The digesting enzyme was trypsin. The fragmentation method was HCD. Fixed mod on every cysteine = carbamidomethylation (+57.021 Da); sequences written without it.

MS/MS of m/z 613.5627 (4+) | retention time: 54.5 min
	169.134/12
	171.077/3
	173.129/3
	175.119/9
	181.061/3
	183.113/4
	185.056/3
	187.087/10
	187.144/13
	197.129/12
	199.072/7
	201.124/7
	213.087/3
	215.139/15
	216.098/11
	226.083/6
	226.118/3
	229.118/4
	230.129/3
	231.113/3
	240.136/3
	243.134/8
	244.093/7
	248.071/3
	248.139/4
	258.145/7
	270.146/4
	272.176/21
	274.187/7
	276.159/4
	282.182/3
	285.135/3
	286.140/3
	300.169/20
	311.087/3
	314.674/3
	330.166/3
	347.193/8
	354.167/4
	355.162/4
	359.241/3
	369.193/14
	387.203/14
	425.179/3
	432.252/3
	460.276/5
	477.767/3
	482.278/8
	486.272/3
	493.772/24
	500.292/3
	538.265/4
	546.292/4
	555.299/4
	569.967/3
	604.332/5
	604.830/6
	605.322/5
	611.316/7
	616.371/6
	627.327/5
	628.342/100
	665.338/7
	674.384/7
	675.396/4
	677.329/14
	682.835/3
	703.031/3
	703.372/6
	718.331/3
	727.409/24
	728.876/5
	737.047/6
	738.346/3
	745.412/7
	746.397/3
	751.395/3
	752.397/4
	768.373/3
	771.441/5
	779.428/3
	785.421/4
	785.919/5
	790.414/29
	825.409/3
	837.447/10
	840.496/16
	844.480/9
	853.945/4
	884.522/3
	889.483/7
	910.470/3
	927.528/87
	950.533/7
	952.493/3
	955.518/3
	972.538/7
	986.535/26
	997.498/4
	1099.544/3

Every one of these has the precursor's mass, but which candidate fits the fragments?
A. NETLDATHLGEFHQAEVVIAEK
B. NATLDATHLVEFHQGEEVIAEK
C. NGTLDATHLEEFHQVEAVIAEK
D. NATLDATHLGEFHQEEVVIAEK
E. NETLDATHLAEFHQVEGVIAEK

Candidate E: NETLDATHLAEFHQVEGVIAEK.

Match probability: 0.99
What each peak is: a2 = 216.098; b2-H2O = 226.083; b2 = 244.093; y2-H2O = 258.145; y2 = 276.159; y6-NH3++ = 300.169; y3-NH3 = 330.166; y3 = 347.193; y4 = 460.276; y9-H2O++ = 477.767; y10-H2O++ = 546.292; y10++ = 555.299; y6 = 616.371; y18+++ = 665.338; y19+++ = 703.031; y7-H2O = 727.409; y13++ = 728.876; y7 = 745.412; y14++ = 785.421; y14++ isotope = 785.919; y8 = 844.480; y15++ = 853.945; y9-NH3 = 955.518; y9 = 972.538; y18++ = 997.498
Probable second peptide in the scan: LWSLVPQEVR, charge 2, m/z 613.85; its peaks: y1 = 175.119; y2 = 274.187; b3 = 387.203; y5 = 628.342; y7 = 840.496; y8 = 927.528